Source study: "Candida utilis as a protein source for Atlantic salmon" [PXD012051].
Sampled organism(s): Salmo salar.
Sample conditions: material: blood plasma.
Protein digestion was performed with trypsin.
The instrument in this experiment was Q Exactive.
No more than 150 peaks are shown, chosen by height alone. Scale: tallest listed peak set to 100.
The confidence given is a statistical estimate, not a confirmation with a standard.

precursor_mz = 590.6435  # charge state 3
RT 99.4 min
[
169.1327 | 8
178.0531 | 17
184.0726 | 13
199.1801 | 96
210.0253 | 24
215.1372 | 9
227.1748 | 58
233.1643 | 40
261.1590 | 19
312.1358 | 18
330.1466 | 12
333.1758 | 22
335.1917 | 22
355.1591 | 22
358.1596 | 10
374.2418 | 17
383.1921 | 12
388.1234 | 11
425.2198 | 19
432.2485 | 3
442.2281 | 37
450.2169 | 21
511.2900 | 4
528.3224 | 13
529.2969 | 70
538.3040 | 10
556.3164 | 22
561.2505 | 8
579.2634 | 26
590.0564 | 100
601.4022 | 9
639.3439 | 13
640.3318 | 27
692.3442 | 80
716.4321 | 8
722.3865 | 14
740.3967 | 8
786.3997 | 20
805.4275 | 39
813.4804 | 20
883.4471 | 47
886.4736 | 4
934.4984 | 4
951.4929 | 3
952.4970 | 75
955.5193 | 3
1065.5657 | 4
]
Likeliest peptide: LPMTLPSFPEQPVGEK
Chance of being right: 0.90
Modified residues: none; Molecular formula: C81H128N18O24S; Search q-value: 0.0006; Organism: Salmo salar; Measured neutral mass: 1768.909 Da; Cleavage: one end was not made by the enzyme
Peak annotations:
mz,ion
333.1758,y3
432.2485,y4
529.2969,y5
786.3997,y7
883.4471,y8
442.2281,y8 2+
556.3164,b5
740.3967,b7
511.2900,y5-H2O
639.3439,y6-H2O
640.3318,y6-NH3
425.2198,b4-H2O
538.3040,b5-H2O
722.3865,b7-H2O
528.3224,a5
312.1358,int PMT-H2O
330.1466,int PMT
355.1591,int PEQ
383.1921,int PVGE